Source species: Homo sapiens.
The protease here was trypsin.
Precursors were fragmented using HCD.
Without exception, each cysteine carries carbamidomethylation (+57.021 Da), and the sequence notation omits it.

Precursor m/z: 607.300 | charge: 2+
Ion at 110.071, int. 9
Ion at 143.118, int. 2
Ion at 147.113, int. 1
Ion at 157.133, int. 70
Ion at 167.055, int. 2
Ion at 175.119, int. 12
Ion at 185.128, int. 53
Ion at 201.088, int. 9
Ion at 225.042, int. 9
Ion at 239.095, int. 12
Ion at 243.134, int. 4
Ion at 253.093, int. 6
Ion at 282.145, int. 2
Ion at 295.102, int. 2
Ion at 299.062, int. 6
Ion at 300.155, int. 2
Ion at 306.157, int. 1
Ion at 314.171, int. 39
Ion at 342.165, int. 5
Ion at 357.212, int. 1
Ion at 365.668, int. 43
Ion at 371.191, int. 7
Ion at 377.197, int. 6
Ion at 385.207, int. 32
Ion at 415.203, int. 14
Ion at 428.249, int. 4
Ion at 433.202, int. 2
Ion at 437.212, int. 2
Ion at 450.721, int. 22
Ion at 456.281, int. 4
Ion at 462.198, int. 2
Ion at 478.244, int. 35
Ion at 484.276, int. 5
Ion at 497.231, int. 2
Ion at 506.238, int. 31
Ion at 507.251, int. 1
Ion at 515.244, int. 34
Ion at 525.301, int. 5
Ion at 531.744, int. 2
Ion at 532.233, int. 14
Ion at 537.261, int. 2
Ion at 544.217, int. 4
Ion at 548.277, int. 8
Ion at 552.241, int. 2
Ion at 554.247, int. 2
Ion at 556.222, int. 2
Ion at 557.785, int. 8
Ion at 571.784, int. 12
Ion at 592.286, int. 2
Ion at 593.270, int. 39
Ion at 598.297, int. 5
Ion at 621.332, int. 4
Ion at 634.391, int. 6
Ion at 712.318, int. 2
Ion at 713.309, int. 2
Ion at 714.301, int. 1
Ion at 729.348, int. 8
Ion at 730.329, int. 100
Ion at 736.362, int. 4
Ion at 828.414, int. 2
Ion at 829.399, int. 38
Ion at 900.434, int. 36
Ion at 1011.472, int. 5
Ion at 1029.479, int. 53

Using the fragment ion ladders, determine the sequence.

The precursor m/z of 607.300 at charge 2+ translates to a neutral mass of 1212.585 Da.

From a start of water plus a proton (19.018), the y ions read from the C-terminal end:
y1 175.119: +156.101 = R
y2 306.157: +131.038 = M
y3 377.197: +71.040 = A
y4 478.244: +101.047 = T
y5 593.270: +115.026 = a mass that would fit D
y6 730.329: +137.059 = H
y7 829.399: +99.070 = V
y8 900.434: +71.035 = A
y9 1029.479: +129.045 = E
Difference between MH+ and the last y ion: 184.11 = perhaps A + L/I (order unknown)

b ladder (N-terminus first), start = proton (1.007):
b2 185.128: +184.121 = perhaps A + L/I (order unknown)
b3 314.171: +129.043 = E
b4 385.207: +71.036 = A
b5 484.276: +99.069 = V
b6 621.332: +137.056 = H
b7 736.362: +115.030 = a mass that would fit D

That gives <184.121>EAVH<115.030>TAMR; these steps do not settle the rest.

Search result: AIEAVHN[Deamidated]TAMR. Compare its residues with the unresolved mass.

184.121 = AI (calculated 184.121)
115.030 = N[Deamidated] (calculated 115.027)
Calculated mass 1212.592 Da; observed 1212.585 Da.

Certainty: good
Fragment annotation: 175.119 [y1] | 306.157 [y2] | 377.197 [y3] | 478.244 [y4] | 593.270 [y5] | 730.329 [y6] | 365.668 [y6++] | 829.399 [y7] | 415.203 [y7++] | 900.434 [y8] | 450.721 [y8++] | 1029.479 [y9] | 515.244 [y9++] | 571.784 [y10++] | 185.128 [b2] | 314.171 [b3] | 385.207 [b4] | 484.276 [b5] | 621.332 [b6] | 736.362 [b7] | 712.318 [y6-H2O] | 713.309 [y6-NH3] | 1011.472 [y9-H2O] | 506.238 [y9-H2O++] | 157.133 [a2] | 357.212 [a4] | 456.281 [a5] | 598.297 [parent-H2O++] | 201.088 [int EA] | 243.134 [int IE] | 253.093 [int HN[Deamidated]] | 282.145 [int EAV-H2O] | 300.155 [int EAV] | 437.212 [int EAVH] | 110.071 [H immonium]